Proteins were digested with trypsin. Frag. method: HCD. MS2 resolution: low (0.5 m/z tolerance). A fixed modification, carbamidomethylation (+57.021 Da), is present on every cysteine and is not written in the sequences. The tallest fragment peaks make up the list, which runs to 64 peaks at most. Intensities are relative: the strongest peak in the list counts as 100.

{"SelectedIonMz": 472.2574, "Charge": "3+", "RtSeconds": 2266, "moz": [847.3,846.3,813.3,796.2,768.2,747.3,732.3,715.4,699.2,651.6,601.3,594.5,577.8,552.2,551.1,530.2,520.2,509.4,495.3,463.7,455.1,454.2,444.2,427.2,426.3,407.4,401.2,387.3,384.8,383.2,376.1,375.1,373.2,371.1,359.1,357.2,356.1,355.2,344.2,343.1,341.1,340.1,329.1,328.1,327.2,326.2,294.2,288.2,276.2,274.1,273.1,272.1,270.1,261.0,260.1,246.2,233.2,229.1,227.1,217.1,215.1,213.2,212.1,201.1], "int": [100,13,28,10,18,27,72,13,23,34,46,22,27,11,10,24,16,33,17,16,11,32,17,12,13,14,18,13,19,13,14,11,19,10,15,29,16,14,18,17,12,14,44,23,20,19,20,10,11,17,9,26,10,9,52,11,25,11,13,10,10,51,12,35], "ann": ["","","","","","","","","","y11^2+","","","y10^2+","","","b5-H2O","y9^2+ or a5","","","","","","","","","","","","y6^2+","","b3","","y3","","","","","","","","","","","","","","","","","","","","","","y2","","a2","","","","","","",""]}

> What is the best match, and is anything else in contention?
IFDTAVHEEILK
Confidence: 0.99
Other possibilities: none